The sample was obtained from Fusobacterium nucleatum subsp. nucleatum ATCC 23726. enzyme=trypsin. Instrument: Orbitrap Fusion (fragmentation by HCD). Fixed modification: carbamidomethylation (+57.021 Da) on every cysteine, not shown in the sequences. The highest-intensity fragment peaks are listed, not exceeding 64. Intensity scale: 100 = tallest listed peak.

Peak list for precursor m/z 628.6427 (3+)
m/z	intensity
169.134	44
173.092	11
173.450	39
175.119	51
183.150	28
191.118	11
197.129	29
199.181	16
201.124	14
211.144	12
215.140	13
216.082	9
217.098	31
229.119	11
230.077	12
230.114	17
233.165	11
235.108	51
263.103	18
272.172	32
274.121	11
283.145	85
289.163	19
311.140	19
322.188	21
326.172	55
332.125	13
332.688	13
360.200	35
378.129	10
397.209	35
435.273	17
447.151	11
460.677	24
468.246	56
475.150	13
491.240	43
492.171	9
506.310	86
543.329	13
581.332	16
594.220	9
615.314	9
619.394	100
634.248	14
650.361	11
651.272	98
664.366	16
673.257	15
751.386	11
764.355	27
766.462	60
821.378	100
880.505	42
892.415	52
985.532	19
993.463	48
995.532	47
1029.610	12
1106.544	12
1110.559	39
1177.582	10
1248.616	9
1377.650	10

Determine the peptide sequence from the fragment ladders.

At charge 3+, a precursor m/z of 628.6427 gives a neutral mass of 1882.906 Da.

y series, read from the C-terminus, beginning at water plus a proton (19.018):
y1 175.119: +156.101 = R
y2 289.163: +114.044 = N
y3 360.200: +71.037 = A
y4 491.240: +131.040 = M
y5 651.272: +160.032 = C(+57.02)
y6 764.355: +113.083 = L/I
y7 821.378: +57.023 = G
y8 892.415: +71.037 = A
y9 993.463: +101.048 = T
y10 1106.544: +113.081 = L/I
y11 1177.582: +71.038 = A
y12 1248.616: +71.034 = A
From the last y ion up to MH+: 635.30 = an open gap

These singly charged ions give only part of the sequence: [gap 635.30]AALTAGLCMANR. Read L as L or I.

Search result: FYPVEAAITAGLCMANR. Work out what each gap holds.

635.30 = FYPVE (calculated 635.296)
The whole peptide comes to 1882.907 Da, against 1882.906 measured.

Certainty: confident, 99%
Matched peaks:
- 175.12: y1
- 230.11: internal-TAG
- 283.15: a2
- 289.16: y2
- 311.14: b2
- 326.17: internal-PVE
- 360.20: y3
- 397.21: internal-PVEA
- 468.25: internal-PVEAA
- 491.24: y4
- 581.33: internal-PVEAAI
- 634.25: y5-NH3
- 651.27: y5
- 764.36: y6
- 821.38: y7
- 892.42: y8
- 993.46: y9
- 1106.54: y10
- 1177.58: y11
- 1248.62: y12